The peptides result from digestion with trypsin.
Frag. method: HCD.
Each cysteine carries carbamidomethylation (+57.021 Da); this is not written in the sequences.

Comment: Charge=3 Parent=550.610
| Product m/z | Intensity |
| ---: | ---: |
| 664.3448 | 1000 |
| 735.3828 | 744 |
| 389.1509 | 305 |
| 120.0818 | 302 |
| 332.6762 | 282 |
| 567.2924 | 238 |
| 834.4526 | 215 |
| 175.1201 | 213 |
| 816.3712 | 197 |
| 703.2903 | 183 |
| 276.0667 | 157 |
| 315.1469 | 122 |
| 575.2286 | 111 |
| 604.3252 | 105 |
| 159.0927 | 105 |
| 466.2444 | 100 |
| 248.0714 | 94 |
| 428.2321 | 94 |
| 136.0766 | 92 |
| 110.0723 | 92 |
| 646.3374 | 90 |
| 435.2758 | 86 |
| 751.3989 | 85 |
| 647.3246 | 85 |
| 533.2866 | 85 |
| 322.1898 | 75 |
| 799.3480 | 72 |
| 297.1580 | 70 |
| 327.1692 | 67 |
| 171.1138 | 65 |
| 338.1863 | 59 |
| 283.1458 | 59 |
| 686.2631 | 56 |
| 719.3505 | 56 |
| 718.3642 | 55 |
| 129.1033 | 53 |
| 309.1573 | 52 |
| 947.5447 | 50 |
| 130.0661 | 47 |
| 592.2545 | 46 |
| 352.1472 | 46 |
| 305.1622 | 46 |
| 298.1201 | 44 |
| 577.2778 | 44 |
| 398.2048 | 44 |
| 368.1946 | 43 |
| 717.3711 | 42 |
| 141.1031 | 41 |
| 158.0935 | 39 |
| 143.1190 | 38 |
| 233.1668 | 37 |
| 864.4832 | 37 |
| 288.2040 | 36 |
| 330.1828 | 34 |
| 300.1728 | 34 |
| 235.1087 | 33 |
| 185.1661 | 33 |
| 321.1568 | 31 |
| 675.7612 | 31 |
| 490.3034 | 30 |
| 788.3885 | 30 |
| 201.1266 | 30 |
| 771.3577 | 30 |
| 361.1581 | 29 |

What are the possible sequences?
- N[Deamidated]CIWQLVAPTQYR (confidence 99%)

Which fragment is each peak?
136.0766  immonium Y
143.1190  internal VA-28
158.0935  y1-17
159.0927  immonium W
171.1138  internal VA
175.1201  y1
248.0714  a2
276.0667  b2
300.1728  internal IW
309.1573  internal PTQ-18
315.1469  internal WQ
321.1568  y2-17
327.1692  internal PTQ
332.6762  y5(2+)
338.1863  y2
361.1581  a3
368.1946  y6(2+)
389.1509  b3
398.2048  internal APTQ
428.2321  internal IWQ
466.2444  y3
567.2924  y4
575.2286  b4
646.3374  y5-18
647.3246  y5-17
664.3448  y5
686.2631  b5-17
703.2903  b5
717.3711  y6-18
735.3828  y6
799.3480  b6-17
816.3712  b6
834.4526  y7
947.5447  y8

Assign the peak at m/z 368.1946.
At m/z 368.1946 the ion is y6(2+), which denotes the last 6 residues (APTQYR), charge 2+.

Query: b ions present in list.
b2, b3, b4, b5 and b6.

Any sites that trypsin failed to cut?
None present.